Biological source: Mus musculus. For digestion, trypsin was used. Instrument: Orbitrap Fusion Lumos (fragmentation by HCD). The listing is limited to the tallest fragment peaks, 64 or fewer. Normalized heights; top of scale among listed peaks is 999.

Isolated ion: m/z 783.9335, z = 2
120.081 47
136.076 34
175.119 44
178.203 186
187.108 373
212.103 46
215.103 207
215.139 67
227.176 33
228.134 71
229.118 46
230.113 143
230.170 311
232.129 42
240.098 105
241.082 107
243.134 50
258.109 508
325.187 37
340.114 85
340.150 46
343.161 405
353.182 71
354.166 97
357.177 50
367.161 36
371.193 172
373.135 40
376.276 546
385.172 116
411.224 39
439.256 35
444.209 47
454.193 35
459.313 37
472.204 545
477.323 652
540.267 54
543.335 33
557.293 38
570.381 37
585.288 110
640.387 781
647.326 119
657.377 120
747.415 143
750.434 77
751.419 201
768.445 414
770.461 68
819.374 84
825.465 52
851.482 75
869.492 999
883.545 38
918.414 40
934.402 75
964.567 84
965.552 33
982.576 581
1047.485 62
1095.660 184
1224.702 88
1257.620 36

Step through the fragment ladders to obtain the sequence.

Precursor record: m/z 783.9335 | charge 2+ | neutral mass 1565.852 Da.

y ladder (C-terminus first), start = water + proton (19.018):
y1 376.276: +357.258 = K(+229.16)
y2 477.323: +101.047 = T
y3 640.387: +163.064 = Y
y4 768.445: +128.058 = Q
y5 869.492: +101.047 = T
y6 982.576: +113.084 = L/I
y7 1095.660: +113.084 = L/I
y8 1224.702: +129.042 = E
Intact peptide (MH+) less the final y ion: 342.16 = an open gap

From the N-terminus, the b series, with one proton (1.007) as its origin:
b2 215.103: +214.096 = a gap that fits D + V (order open)
b3 343.161: +128.058 = Q
b4 472.204: +129.043 = E
b5 585.288: +113.084 = L/I

These steps get as far as [214.096 Da]QELLTQYTK(+229.16), leaving the gaps open. Any L could be I.

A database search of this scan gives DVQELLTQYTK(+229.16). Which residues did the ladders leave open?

- DV: calculated 214.095, observed 214.096
Total: 1565.850 Da calculated, 1565.852 Da from the precursor.

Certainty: 0.99
Assignments: 136.076 [Imm-Y], 187.108 [a2], 212.103 [internal-TQ-H2O], 215.103 [b2], 215.139 [internal-LT], 227.176 [internal-LL], 228.134 [internal-VQ], 230.113 [internal-TQ], 230.170 [cleaved tag], 240.098 [internal-QE-H2O], 243.134 [internal-EL], 258.109 [internal-QE], 343.161 [b3], 353.182 [internal-QEL-H2O], 357.177 [internal-VQE], 371.193 [internal-QEL], 376.276 [y1], 444.209 [a4], 454.193 [b4-H2O], 459.313 [y2-H2O], 472.204 [b4], 477.323 [y2], 557.293 [a5], 585.288 [b5], 640.387 [y3], 750.434 [y4-H2O], 751.419 [y4-NH3], 768.445 [y4], 851.482 [y5-H2O], 869.492 [y5], 964.567 [y6-H2O], 965.552 [y6-NH3], 982.576 [y6], 1095.660 [y7], 1224.702 [y8]